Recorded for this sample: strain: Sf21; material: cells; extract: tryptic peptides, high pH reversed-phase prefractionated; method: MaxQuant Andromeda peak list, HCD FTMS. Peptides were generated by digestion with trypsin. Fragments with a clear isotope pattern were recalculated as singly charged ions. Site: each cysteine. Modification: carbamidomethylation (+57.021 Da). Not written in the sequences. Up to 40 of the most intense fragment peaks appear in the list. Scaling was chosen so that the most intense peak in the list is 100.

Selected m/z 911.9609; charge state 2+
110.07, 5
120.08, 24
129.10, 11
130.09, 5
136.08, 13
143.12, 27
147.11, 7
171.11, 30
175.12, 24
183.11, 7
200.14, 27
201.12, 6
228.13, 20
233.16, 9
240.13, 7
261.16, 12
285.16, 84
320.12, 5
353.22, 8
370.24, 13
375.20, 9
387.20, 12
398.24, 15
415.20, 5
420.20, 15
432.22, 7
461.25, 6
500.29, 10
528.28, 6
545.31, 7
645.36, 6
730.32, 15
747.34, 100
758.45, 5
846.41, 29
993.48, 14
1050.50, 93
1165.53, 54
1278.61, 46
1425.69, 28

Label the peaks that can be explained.
  175.12 y1 +R
  420.20 y3 +NM
  747.34 y6 +PTE
  846.41 y7 +V
  993.48 y8 +F
  1050.50 y9 +G
  1165.53 y10 +D
  1278.61 y11 +L
  1425.69 y12 +F
  171.11 b2 +GI
  285.16 b3 +N
  398.24 b4 +I
  545.31 b5 +F
  730.32 y6-NH3
  528.28 b5-NH3
  143.12 a2
  370.24 a4
  200.14 internal-IN-CO
  228.13 internal-IN
  233.16 internal-IF-CO
  261.16 internal-IF
  320.12 internal-DGF
  375.20 internal-NIF
  120.08 imm(F)

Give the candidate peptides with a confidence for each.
{"GINIFLDGFVPTENMR": "99%"}

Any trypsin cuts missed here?
There are none.

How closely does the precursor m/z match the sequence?
Using the theoretical m/z of 911.9615, one obtains an error of -0.6 ppm.